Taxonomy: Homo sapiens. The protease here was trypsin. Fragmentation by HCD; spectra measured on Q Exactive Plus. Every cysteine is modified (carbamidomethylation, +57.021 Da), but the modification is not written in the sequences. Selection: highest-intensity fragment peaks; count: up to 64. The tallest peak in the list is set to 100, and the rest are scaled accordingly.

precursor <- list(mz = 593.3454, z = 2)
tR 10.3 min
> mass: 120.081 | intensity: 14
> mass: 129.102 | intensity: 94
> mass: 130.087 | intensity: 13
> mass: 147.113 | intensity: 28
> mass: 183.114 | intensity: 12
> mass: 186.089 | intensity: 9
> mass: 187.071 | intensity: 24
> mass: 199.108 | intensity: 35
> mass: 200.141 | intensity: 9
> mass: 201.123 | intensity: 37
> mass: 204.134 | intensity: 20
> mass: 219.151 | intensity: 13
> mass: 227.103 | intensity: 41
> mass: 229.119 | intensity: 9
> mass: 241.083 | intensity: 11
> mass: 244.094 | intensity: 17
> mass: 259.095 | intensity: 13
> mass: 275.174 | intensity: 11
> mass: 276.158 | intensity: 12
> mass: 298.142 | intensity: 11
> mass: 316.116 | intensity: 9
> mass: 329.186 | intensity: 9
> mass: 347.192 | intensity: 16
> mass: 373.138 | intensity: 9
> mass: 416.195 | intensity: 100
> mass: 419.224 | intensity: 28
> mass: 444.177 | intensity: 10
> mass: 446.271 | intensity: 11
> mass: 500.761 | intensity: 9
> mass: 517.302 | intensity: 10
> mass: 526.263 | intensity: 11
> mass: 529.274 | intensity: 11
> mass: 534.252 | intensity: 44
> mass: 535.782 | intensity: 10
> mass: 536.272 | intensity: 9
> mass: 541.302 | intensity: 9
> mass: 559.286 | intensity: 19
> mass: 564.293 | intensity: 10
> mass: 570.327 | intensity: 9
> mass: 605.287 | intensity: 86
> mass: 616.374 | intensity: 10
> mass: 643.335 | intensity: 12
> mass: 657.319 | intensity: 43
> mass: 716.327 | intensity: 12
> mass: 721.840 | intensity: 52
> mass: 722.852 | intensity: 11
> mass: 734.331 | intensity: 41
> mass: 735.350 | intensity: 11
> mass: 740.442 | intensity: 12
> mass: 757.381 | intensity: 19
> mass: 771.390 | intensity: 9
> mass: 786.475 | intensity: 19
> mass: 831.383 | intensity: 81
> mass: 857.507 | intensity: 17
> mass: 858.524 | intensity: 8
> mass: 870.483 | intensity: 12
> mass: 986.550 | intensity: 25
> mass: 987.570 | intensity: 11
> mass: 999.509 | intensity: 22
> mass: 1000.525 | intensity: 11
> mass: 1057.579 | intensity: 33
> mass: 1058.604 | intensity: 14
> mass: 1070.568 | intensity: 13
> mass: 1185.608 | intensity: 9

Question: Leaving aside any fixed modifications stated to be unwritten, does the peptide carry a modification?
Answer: No, nothing to report.

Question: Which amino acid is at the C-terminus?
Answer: K, that is, lysine.

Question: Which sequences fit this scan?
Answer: KAEAAVVAVAEK - secure, 99%

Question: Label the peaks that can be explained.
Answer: 147.113 = y1+, 276.158 = y2+, 347.192 = y3+, 517.302 = y5+, 616.374 = y6+, 786.475 = y8+, 857.507 = y9+, 986.550 = y10+, 1057.579 = y11+, 200.141 = b2+, 329.186 = b3+, 570.327 = b6+, 740.442 = b8+, 129.102 = y1-H2O+, 130.087 = y1-NH3+, 183.114 = b2-NH3+

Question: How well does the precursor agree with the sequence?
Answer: Calculated m/z: 593.3455; error: -0.2 ppm.

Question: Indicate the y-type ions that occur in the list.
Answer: y1, y2, y3, y5, y6, y8, y9, y10 and y11.